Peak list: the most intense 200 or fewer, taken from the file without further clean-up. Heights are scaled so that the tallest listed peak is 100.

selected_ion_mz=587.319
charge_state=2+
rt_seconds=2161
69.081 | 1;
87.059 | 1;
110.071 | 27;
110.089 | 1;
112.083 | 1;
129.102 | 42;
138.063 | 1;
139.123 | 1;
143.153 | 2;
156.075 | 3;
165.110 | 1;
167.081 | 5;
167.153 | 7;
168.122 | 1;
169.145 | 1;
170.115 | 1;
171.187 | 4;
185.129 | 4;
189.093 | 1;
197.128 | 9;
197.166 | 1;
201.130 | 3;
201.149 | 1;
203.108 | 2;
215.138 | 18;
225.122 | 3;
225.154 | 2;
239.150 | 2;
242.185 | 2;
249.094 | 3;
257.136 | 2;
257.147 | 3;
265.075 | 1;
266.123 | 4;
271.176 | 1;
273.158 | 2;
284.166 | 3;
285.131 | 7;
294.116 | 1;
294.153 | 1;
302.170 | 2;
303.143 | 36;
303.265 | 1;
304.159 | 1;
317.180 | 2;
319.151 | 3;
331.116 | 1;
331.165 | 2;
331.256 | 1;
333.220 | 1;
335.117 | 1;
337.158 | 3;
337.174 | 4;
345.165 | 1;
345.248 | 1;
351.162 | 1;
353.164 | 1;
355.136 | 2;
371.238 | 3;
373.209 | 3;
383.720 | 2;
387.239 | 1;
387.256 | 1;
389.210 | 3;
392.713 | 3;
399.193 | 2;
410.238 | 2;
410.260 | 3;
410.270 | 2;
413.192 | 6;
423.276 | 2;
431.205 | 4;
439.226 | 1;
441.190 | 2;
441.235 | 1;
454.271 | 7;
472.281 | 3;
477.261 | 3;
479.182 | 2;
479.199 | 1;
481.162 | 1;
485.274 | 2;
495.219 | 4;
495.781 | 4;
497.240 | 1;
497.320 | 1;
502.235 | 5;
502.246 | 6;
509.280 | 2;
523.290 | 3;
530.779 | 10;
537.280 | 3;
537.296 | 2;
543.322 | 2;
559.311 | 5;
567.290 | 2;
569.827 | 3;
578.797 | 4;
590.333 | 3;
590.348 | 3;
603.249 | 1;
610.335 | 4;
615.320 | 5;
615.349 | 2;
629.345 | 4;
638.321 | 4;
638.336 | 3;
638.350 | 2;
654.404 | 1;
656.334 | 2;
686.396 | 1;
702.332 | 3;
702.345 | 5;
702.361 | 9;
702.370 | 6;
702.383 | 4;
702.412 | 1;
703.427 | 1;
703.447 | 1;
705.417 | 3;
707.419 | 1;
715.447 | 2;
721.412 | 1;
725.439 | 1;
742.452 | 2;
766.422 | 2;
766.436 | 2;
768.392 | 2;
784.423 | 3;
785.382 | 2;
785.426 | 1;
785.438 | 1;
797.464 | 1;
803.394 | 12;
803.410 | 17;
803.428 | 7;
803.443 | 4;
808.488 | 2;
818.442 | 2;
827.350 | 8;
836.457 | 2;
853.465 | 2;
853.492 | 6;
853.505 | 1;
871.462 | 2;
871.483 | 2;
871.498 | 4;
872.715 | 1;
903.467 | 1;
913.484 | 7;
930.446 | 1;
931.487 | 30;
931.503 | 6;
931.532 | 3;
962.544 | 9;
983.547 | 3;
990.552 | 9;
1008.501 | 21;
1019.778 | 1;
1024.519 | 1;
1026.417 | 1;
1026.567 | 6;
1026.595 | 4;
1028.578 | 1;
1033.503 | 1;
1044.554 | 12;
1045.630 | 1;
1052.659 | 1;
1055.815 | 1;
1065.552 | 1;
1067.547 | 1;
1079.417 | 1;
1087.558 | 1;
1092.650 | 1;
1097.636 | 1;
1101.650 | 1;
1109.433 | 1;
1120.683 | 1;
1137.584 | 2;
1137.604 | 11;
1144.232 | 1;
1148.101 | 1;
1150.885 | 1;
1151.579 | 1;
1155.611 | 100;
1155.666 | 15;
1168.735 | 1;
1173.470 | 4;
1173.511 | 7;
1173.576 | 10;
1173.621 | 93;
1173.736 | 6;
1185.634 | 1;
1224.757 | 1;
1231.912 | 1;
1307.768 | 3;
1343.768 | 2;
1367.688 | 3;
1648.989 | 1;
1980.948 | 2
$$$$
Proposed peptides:
1. ELKTSLAQHF (confident, 99%)
Mods: none | Elemental formula: C53H84N14O16 | Calculated monoisotopic mass: 1172.6190 Da | Matched intensity: 22% | Bonds covered: 7 of 9 | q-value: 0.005 | Species: Homo sapiens | Measured neutral mass: 1172.623 Da | Residues whose order the peaks leave open: E1-L2, H9-F10
Explained peaks: 110.07 [immonium H]; 215.14 [a2]; 225.12 [b2-H2O]; 302.17 [TSL internal]; 303.14 [y2]; 373.21 [TSLA internal]; 413.19 [y3-H2O]; 431.21 [y3]; 454.27 [b4-H2O]; 472.28 [b4]; 495.78 [b9-H2O++]; 502.25 [y4]; 559.31 [b5]; 578.80 [precursor-NH3++]; 615.32 [y5]; 702.36 [y6]; 785.38 [y7-H2O]; 803.41 [y7]; 853.47 [b8-H2O]; 871.48 [b8]; 913.48 [y8-H2O]; 931.50 [y8]; 990.55 [b9-H2O]; 1026.57 [y9-H2O]

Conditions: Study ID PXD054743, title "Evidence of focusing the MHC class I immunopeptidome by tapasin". Source species: Homo sapiens. Sample conditions: strain: LCL 721.220; material: B-lymphoblast cell line; genotype: HLA-B*44:02 with tapasin; extract: MHC class I immunoaffinity purified peptides, acid eluted; fraction: 6. Digestion: none; peptides measured without protease treatment. Analysis was carried out on TripleTOF 5600.